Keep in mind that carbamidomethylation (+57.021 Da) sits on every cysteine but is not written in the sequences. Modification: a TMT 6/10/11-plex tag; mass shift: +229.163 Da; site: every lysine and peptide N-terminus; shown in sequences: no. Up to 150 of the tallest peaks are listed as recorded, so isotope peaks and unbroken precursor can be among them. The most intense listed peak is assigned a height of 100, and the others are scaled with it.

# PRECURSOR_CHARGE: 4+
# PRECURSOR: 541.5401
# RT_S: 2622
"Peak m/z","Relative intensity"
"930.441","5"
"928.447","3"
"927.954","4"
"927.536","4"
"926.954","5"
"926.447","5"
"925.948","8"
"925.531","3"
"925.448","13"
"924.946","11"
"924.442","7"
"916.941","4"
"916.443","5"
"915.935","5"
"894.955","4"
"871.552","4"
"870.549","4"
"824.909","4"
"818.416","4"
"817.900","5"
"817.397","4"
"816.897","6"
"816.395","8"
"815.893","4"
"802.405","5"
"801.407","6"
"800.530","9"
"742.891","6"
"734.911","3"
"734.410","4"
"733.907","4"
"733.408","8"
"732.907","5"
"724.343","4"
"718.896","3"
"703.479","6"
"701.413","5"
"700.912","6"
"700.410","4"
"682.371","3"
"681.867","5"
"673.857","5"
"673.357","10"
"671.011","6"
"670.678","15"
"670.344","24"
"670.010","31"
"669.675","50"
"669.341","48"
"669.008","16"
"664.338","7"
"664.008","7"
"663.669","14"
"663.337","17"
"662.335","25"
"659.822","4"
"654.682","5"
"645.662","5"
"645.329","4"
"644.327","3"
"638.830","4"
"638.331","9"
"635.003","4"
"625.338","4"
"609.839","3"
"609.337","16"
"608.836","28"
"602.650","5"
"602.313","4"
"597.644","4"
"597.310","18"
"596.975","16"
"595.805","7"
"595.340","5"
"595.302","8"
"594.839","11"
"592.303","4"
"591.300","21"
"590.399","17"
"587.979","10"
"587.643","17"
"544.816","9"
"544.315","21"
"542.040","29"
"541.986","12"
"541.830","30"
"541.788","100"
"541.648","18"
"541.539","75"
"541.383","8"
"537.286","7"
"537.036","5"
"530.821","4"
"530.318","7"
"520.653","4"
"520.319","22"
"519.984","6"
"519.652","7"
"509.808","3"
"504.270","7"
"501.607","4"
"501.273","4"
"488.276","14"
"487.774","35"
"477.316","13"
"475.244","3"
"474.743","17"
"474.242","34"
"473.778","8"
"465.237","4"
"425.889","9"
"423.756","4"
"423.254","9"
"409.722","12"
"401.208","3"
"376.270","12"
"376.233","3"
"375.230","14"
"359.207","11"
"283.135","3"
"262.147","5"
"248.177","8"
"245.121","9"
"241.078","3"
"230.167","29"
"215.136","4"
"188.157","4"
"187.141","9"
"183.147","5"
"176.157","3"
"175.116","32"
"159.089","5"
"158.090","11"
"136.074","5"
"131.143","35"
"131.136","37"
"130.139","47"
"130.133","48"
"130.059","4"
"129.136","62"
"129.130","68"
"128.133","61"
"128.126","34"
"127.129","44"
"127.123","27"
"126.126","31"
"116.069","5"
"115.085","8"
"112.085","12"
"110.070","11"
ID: EKEELEERASELSR
Match confidence: very high
PTMs: only the fixed ones; Elemental formula: C85[13C]8H157N23[15N]2O33; Precursor error: -12.5 ppm; Source protein: F-box only protein 41 (Fbxo41, Q6NS60); Taxon: Mus musculus; Order taken from the database: none
Annotated peaks: 175.116 y1 | 262.147 y2 | 375.230 y3 | 504.270 y4 | 591.300 y5 | 662.335 y6 | 409.722 y7^2 | 474.242 y8^2 | 595.302 y10^2 | 659.822 y11^2 | 724.343 y12^2 | 602.313 y13^3 | 359.207 b1 | 423.254 b3^2 | 487.774 b4^2 | 544.315 b5^2 | 608.836 b6^2 | 673.357 b7^2 | 501.273 b8^3 | 894.955 b11^2 | 596.975 b11^3 | 158.090 y1-NH3 | 245.121 y2-NH3 | 644.327 y6-H2O | 801.407 y7-NH3 | 401.208 y7-NH3^2 | 930.441 y8-NH3 | 465.237 y8-H2O^2 | 742.891 b8-NH3^2 | 537.036 precursor-H2O^4 | 537.286 precursor-NH3^4 | 541.539 precursor^4 | 112.085 imm. R-NH3 | 230.167 intact tag | 126.126 reporter | 127.123 reporter | 127.129 reporter | 128.126 reporter | 128.133 reporter | 129.130 reporter | 129.136 reporter | 130.133 reporter | 130.139 reporter | 131.136 reporter | 131.143 reporter | 376.233 y3 isotope | 423.756 b3^2 isotope | 474.743 y8^2 isotope | 475.244 y8^2 2nd isotope | 488.276 b4^2 isotope | 501.607 b8^3 isotope | 541.788 precursor^4 isotope | 542.040 precursor^4 2nd isotope | 544.816 b5^2 isotope | 592.303 y5 isotope | 595.805 y10^2 isotope | 597.310 b11^3 isotope | 597.644 b11^3 2nd isotope | 602.650 y13^3 isotope | 609.337 b6^2 isotope | 609.839 b6^2 2nd isotope | 663.337 y6 isotope | 664.338 y6 2nd isotope | 673.857 b7^2 isotope | 802.405 y7-NH3 isotope

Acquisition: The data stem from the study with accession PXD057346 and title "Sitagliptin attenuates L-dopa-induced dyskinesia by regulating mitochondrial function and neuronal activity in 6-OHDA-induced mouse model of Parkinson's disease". Taxon: Mus musculus. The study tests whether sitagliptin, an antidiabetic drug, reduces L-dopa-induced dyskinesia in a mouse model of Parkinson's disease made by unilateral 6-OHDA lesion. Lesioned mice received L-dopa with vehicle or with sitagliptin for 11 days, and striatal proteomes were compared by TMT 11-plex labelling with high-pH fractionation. Sample conditions: run type: fraction series; material: striatum; mixed conditions: vehicle + L-dopa and sitagliptin + L-dopa; fraction: fraction 01. The digestion used trypsin. Precursors were fragmented using HCD; instrument: Orbitrap Exploris 240.